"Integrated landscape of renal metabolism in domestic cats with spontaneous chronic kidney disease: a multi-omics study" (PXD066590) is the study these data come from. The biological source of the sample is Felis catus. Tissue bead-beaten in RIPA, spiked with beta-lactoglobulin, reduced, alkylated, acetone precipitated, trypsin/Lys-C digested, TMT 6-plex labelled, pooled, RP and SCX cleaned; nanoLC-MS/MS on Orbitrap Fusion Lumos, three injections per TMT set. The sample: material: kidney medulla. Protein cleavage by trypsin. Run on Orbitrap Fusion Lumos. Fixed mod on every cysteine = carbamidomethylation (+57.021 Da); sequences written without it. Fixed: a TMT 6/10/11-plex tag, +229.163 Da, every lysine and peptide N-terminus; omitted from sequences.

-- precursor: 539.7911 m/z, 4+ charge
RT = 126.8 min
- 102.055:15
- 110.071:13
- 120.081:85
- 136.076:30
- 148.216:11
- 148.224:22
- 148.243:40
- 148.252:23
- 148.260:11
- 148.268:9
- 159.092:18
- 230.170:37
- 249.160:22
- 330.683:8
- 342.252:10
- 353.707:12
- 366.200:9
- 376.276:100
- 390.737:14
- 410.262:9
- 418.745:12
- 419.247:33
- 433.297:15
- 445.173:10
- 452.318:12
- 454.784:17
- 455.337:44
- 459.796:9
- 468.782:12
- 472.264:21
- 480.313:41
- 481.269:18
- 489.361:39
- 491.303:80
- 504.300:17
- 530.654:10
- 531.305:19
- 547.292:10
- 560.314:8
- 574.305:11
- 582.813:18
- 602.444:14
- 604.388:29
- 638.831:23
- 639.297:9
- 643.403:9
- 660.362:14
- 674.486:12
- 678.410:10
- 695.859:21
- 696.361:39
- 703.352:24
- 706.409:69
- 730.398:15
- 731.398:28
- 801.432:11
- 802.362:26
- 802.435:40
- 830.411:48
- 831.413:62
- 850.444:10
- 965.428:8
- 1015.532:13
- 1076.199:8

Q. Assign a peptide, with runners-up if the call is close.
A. LHPEPGTWEEFLDK [0.99]

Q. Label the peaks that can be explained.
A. {"376.276": "y1 +K", "491.303": "y2 +D", "604.388": "y3 +L", "480.313": "b2 +LH", "706.409": "b4 +PE", "353.707": "b4^2", "481.269": "b7^2 +PGT", "574.305": "b8^2 +W", "638.831": "b9^2 +E", "703.352": "b10^2 +E", "830.411": "y12-NH3^2", "472.264": "b7-H2O^2", "452.318": "a2", "678.410": "a4", "445.173": "int WEE", "102.055": "E immonium", "110.071": "H immonium", "120.081": "F immonium", "159.092": "W immonium", "230.170": "intact tag"}

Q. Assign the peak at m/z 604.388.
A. m/z 604.388 = y3; the last 3 residues (LDK), charge 1+.

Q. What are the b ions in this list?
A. b2, b4, b7, b8, b9 and b10.

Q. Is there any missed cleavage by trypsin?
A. Missed cleavages: none.

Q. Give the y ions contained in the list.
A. y1, y2 and y3.